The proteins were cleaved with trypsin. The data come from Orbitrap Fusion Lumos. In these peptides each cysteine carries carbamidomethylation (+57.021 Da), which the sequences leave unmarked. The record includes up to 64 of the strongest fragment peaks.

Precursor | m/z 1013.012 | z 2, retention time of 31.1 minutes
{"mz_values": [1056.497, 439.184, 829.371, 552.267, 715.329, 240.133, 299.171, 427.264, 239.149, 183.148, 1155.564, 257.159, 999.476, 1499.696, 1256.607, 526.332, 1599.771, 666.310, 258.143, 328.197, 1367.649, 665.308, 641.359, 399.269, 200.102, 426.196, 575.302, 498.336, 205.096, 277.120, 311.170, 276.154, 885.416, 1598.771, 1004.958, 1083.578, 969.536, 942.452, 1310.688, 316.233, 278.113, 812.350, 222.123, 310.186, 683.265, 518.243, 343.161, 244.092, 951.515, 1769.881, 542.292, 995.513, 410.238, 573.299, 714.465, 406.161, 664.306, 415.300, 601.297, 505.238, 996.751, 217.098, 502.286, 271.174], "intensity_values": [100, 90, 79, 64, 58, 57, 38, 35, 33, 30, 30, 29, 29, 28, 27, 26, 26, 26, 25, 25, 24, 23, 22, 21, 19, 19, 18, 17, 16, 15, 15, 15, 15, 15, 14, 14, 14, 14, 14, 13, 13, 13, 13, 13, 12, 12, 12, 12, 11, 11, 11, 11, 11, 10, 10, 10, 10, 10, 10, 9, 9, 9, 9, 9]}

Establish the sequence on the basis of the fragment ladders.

Charge 2+ and m/z 1013.012 put the neutral mass of the precursor at 2024.009 Da.

y ladder, starting at 19.018 for water plus a proton, read from the C-terminus:
y2 276.154: +257.136 = a gap, perhaps A + W, or E + K, or R + T
y3 439.184: +163.030 = M(+31.99)
y4 552.267: +113.083 = L/I
y5 715.329: +163.062 = Y
y6 829.371: +114.042 = N
y7 942.452: +113.081 = L/I
y8 999.476: +57.024 = G
y9 1056.497: +57.021 = G
y10 1155.564: +99.067 = V
y11 1256.607: +101.043 = T
y13 1499.696: +243.089 = a gap, perhaps D + Q, or E + N, or G + W
y14 1598.771: +99.075 = V
Beyond the last y ion, up to the whole peptide (MH+): 426.25 = a gap that this step does not resolve

Take a proton (1.007) as the start and read the b series from the N-terminus:
b2 257.159: +256.152 = a gap, perhaps K + Q
b3 328.197: +71.038 = A
b4 427.264: +99.067 = V
b5 526.332: +99.068 = V
b6 641.359: +115.027 = D
b? 969.536: +328.177 = a gap that this step does not resolve
b? 1083.578: +114.042 = possibly N, or G + G
b? 1310.688: +227.110 = a gap, perhaps L/I + N, or Q + V

Across the two ladders, b 641.359 to the complement of y 1256.607: 128.06 = Q

That gives <gap 256.152>AVVDQTVGGLNYLM[Dioxidation]<gap 257.136>; these steps do not settle the rest. L = Leu or Ile.

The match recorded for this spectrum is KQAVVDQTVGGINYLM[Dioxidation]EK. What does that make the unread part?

KQ weighs 256.154, for the gap of 256.152.
EK weighs 257.138, for the gap of 257.136.
Its calculated mass is 2024.025 Da, and the precursor gives 2024.009.

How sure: high, 90%
Assignments: 200.102 int(QA); 239.149 b2-H2O; 240.133 b2-NH3; 244.092 int(DQ); 257.159 b2; 258.143 y2-H2O; 276.154 y2; 277.120 int(LM[Dioxidation]); 278.113 int(NY); 299.171 int(QAV); 310.186 b3-H2O; 311.170 b3-NH3; 328.197 b3; 343.161 int(VDQ); 399.269 a4; 406.161 int(LM[Dioxidation]E); 410.238 b4-NH3; 427.264 b4; 439.184 y3; 498.336 a5; 526.332 b5; 542.292 b11(2+); 552.267 y4; 641.359 b6; 715.329 y5; 812.350 y6-NH3; 829.371 y6; 942.452 y7; 951.515 b9-H2O; 969.536 b9; 999.476 y8; 1056.497 y9; 1083.578 b11; 1155.564 y10; 1256.607 y11; 1310.688 b13; 1367.649 y12-NH3; 1499.696 y13; 1598.771 y14; 1599.771 y14 isotope